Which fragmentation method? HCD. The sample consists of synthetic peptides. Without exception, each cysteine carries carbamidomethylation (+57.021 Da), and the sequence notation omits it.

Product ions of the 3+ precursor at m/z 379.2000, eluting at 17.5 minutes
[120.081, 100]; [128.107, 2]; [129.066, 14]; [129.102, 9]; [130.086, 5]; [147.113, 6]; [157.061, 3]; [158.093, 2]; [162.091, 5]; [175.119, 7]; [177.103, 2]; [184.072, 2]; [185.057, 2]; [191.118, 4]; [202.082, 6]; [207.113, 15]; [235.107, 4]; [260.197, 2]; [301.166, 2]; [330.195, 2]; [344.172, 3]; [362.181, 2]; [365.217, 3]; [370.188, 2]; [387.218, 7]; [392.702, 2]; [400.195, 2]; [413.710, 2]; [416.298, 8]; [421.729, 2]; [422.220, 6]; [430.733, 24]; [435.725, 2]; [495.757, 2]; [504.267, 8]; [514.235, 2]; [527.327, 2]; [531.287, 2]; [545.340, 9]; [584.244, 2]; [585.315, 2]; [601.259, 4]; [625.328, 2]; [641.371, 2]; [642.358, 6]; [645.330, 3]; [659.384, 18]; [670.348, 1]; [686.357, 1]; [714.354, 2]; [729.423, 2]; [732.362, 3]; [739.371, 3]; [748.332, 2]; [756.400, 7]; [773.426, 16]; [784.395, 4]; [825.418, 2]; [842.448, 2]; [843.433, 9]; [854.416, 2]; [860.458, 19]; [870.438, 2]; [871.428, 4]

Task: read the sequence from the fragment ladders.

Neutral precursor mass: 1134.578 Da, from m/z 379.2000 at charge 3+.

y-ion series, C-terminus onward, starting at 19.018 (water plus a proton):
y1 147.113: +128.095 = K
y2 260.197: +113.084 = L/I
y3 416.298: +156.101 = R
y4 545.340: +129.042 = E
y5 659.384: +114.044 = N
y6 773.426: +114.042 = N
y7 860.458: +87.032 = S
How far from the last y ion to MH+? 275.13 = maybe F + Q, or K + M(+15.99); order not shown

Together the steps give [275.13 Da]SNNERLK, with each open stretch written as its mass. Leu and Ile weigh the same, so both are written L.

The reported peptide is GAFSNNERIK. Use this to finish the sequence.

GAF weighs 275.127, for the gap of 275.13.
Total: 1134.578 Da calculated, 1134.578 Da from the precursor.

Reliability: near certain, 99%
Assigned peaks: Imm-F = 120.081 | b2 = 129.066 | y1-H2O = 129.102 | y1-NH3 = 130.086 | y1 = 147.113 | SN-H2O internal = 184.072 | SN internal = 202.082 | FS-CO internal = 207.113 | FS internal = 235.107 | y2 = 260.197 | y5^2 = 330.195 | y6^2 = 387.218 | NER internal = 400.195 | y3 = 416.298 | y7-H2O^2 = 421.729 | y7-NH3^2 = 422.220 | y7^2 = 430.733 | y8-NH3^2 = 495.757 | y8^2 = 504.267 | NNER internal = 514.235 | y4-H2O = 527.327 | y4 = 545.340 | y5-H2O = 641.371 | y5-NH3 = 642.358 | y5 = 659.384 | y6-NH3 = 756.400 | y6 = 773.426 | y7-H2O = 842.448 | y7-NH3 = 843.433 | y7 = 860.458